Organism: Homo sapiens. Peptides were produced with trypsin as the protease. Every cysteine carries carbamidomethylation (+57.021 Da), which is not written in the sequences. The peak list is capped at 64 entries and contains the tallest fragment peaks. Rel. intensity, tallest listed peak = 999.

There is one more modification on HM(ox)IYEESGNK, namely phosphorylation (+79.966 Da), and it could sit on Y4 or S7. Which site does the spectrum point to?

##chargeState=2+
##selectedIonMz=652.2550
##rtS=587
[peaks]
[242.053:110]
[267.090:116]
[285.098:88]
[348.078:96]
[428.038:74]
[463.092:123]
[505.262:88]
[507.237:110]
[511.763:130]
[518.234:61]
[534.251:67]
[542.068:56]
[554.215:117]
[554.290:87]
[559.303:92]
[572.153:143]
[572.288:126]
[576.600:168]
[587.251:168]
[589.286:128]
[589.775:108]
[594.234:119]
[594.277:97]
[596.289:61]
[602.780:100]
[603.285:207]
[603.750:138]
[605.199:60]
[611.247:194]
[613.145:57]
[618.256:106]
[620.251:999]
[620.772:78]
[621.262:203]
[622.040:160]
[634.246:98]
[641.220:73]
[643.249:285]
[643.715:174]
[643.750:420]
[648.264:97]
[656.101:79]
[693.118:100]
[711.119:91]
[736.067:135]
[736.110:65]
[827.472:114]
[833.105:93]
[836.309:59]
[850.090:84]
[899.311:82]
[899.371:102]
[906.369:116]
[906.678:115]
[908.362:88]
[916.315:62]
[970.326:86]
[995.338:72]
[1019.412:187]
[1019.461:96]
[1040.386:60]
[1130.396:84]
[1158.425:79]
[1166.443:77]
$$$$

site: Y4 | peptide: HM(ox)IY(ph)EESGNK. There is a fit between y5 at 534.251, b4 at 641.220 and b6 at 899.311 and Y4, and none between y5 at 534.251, b4 at 641.220 and b6 at 899.311 and S7.

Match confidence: 99%
Annotated peaks: prec-NH3²⁺ = 643.750, prec-H2O²⁺ = 643.249, y8 = 1019.412, b2-H2O = 267.090, b2 = 285.098, b6 = 899.311, y9 = 1166.443, b4 = 641.220, y5 = 534.251